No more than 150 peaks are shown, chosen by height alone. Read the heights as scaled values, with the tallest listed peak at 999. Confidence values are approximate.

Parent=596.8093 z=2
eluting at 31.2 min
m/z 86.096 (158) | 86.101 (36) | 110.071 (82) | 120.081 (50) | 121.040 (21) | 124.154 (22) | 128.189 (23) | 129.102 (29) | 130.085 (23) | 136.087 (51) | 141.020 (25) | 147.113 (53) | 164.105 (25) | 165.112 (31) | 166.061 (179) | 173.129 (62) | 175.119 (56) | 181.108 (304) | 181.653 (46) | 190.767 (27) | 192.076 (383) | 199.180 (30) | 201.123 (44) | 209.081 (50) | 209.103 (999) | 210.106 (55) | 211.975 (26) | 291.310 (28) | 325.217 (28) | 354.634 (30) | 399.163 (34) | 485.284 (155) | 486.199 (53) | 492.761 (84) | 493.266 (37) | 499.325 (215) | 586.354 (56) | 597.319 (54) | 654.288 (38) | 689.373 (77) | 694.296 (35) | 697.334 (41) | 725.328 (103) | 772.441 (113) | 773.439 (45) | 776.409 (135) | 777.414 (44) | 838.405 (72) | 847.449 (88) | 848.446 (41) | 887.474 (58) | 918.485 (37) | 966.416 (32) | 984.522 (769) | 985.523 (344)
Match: AHPDWSPAAIK (confident, 99%)
Modifications: none
Monoisotopic mass: 1191.6037 Da
Precursor mass error: +0.3 ppm
Cleavages seen: 6 of 10
Precursor neutral mass: 1191.604 Da
Ions assigned:
86.096 → imm. L/I
110.071 → imm. H
129.102 → y1-H2O
130.085 → y1-NH3
147.113 → y1
181.108 → a2
209.103 → b2
210.106 → b2 isotope
486.199 → int PDWS
492.761 → y9++
493.266 → y9++ isotope
499.325 → y5
586.354 → y6
654.288 → int PDWSPA
694.296 → b6
772.441 → y7
773.439 → y7 isotope
887.474 → y8
984.522 → y9
985.523 → y9 isotope

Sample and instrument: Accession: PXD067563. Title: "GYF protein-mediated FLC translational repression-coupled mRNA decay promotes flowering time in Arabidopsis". The sample analysed here came from Arabidopsis thaliana. Seedling protein extract pulled down with GFP-Trap agarose, on-bead trypsin digestion, C18 ZipTip desalting, LC-MS/MS on Orbitrap Eclipse. The sample: material: seedlings; time: 1 week old; genotype: gyf-1 complemented with pGYF1-GYF1-GFP; treatment: GFP-Trap pull-down; extract: GFP-Trap immunoprecipitate, on-bead digest. The enzyme used for digestion was trypsin. Acquisition details: instrument Orbitrap Eclipse, fragmentation HCD.